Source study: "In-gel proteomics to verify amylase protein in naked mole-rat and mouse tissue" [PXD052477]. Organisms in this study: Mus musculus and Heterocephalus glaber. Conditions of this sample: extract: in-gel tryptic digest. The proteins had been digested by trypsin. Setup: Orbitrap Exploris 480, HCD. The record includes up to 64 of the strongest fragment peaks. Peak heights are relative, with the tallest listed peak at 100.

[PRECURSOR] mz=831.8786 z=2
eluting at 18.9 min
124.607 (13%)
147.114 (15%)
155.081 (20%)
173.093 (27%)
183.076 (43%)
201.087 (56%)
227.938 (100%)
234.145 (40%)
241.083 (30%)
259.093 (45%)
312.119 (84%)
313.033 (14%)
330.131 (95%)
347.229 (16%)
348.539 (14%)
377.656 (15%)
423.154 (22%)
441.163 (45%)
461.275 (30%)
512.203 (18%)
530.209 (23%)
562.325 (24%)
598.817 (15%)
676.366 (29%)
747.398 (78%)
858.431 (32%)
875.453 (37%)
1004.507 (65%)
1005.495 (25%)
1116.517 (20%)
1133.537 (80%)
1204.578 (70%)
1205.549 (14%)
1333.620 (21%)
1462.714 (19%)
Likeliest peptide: Q(deam)AEEAEEQANTNLSK [0.99]
Chemical formula: C66H107N19O31
Monoisotopic mass: 1661.7380 Da
Mass error: +2.8 ppm
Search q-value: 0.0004
Neutral mass: 1661.743 Da
Order taken from the database: Q1-A2
Ion assignments: b3 at 330.131; b3-H2O at 312.119; y10 at 1133.537; y7 at 747.398; y11 at 1204.578; y9 at 1004.507; b2 at 201.087; internal EE at 259.093; b4-H2O at 441.163; b2-H2O at 183.076; y2 at 234.145; y8 at 875.453; y8-NH3 at 858.431; internal EE-H2O at 241.083; y4 at 461.275; y6 at 676.366; a2 at 173.093; y5 at 562.325; b5 at 530.209; y12 at 1333.620; y10-NH3 at 1116.517; b5-H2O at 512.203; y3 at 347.229; y1 at 147.114